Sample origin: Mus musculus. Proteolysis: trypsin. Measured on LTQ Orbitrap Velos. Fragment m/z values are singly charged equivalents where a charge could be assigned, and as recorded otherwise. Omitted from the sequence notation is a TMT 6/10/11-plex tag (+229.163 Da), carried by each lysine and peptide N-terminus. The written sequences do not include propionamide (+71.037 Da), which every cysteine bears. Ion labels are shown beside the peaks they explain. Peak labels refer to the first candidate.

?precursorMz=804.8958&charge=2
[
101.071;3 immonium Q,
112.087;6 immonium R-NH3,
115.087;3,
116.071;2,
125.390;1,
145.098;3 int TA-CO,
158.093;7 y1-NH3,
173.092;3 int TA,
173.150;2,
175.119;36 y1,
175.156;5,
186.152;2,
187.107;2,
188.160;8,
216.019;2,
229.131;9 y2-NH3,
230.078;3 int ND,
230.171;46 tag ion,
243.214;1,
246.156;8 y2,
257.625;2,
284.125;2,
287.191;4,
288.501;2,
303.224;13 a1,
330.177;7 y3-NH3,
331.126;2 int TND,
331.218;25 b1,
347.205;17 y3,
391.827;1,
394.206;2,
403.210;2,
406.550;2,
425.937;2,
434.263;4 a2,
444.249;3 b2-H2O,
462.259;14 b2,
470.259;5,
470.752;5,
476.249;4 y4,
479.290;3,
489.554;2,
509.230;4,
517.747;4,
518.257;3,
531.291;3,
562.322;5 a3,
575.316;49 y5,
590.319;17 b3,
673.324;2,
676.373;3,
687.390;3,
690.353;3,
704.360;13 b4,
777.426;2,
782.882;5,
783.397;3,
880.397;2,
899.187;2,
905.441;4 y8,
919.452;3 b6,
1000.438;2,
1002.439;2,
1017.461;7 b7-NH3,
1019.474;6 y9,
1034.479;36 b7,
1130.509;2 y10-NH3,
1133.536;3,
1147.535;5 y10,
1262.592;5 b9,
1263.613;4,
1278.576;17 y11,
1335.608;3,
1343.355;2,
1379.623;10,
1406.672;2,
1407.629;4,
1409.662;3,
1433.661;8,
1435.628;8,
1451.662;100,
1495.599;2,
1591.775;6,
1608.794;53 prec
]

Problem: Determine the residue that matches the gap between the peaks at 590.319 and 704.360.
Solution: The residue mass of asparagine (N) is 114.043, which matches the gap of 114.041.

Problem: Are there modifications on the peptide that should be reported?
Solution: Modifications to report: none.

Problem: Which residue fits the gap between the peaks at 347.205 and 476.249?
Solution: The difference is 129.044, which corresponds to glutamate (E), residue mass 129.043.

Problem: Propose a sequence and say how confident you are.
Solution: TMQNTNDVETAR
Confidence: 0.99

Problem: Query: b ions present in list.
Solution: b1, b2, b3, b4, b6, b7 and b9.

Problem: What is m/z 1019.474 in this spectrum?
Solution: The ion y9 accounts for m/z 1019.474: the last 9 residues (NTNDVETAR), charge 1+.